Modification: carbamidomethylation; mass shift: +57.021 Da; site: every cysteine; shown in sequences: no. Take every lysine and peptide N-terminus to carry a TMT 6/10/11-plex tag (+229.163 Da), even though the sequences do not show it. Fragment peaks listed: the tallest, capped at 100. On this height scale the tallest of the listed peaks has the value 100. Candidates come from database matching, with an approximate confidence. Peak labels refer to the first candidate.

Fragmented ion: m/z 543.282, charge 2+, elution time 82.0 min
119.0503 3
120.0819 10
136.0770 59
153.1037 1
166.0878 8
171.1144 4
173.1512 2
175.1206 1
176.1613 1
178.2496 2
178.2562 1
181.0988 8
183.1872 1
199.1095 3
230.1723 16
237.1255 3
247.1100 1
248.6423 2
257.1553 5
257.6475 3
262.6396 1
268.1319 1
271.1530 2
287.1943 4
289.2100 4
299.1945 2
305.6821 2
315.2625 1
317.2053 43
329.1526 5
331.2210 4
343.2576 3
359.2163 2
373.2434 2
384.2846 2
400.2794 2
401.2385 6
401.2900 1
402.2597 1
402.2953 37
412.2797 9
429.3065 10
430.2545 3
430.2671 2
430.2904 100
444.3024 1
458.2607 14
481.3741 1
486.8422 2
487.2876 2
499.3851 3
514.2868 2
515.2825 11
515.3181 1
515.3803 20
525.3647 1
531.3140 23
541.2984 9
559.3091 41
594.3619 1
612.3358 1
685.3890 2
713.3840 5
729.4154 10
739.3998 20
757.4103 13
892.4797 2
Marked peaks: 120.0819 -> Imm-F, 136.0770 -> Imm-Y, 166.0878 -> y1, 230.1723 -> whole tag, 287.1943 -> b1, 329.1526 -> y2, 373.2434 -> a2, 401.2385 -> b2, 430.2671 -> a3, 458.2607 -> b3, 531.3140 -> a4, 541.2984 -> b4-18, 559.3091 -> b4, 729.4154 -> a6, 739.3998 -> b6-18, 757.4103 -> b6
Peptide candidates:
#1 GNGTPTYF (near certain, 99%)
Modified residues: only the fixed ones
Intensity explained: 42%
Backbone bonds with an ion: 6 of 7
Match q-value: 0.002
Precursor neutral mass: 1084.549 Da
Residues whose order the peaks leave open: P5-T6

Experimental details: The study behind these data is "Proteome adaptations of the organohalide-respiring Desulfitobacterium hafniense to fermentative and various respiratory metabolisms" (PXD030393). The analysed material came from Desulfitobacterium hafniense DCB-2. Recorded for this sample: strain: DCB-2; material: cells; extract: OFF-Gel peptide fraction; fraction: 06. enzyme=trypsin. The mass spectrometer used was Orbitrap Fusion Lumos, with HCD as the fragmentation method.